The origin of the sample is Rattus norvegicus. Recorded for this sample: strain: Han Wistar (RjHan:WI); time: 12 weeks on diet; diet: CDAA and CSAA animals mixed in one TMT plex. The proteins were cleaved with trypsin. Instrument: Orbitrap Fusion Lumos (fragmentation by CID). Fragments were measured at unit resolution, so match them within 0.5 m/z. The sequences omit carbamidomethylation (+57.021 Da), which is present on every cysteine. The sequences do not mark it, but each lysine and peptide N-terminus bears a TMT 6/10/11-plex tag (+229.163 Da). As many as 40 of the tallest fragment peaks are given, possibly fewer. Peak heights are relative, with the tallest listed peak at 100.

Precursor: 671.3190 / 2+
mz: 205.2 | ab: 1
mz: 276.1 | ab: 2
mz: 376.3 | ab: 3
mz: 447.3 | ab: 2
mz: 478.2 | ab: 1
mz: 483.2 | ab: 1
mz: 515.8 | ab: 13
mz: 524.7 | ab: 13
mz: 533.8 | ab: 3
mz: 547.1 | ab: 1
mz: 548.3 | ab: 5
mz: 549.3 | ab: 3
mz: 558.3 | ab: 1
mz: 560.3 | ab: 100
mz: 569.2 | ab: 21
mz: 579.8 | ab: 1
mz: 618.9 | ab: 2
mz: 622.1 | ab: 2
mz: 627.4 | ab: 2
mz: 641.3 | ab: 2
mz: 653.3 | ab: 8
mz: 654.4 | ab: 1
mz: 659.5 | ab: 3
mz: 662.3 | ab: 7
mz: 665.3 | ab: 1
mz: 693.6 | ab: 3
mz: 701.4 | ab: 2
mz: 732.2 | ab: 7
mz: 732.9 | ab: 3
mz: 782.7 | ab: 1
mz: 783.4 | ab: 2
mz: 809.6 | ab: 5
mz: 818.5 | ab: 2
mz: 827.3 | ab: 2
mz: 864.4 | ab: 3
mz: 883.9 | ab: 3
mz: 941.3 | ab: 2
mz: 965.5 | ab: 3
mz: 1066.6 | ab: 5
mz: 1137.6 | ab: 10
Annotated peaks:
- 276.1: y2 +AW
- 701.4: b4
- 864.4: b5 +Y
- 965.5: b6 +T
- 1066.6: b7 +T
- 1137.6: b8 +A
- 662.3: precursor-H2O++
Top hit: CPDVYTTAW
Confidence: strong, 85%
Modifications: only the fixed ones
Chemical formula: C58[13C]4H89N12[15N]O18S
Calculated monoisotopic mass: 1340.6274 Da
Error: -2.9 ppm
Matched intensity: 12%
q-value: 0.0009
Organism: Rattus norvegicus
Neutral mass: 1340.623 Da
Order not shown by the fragments: C1-V4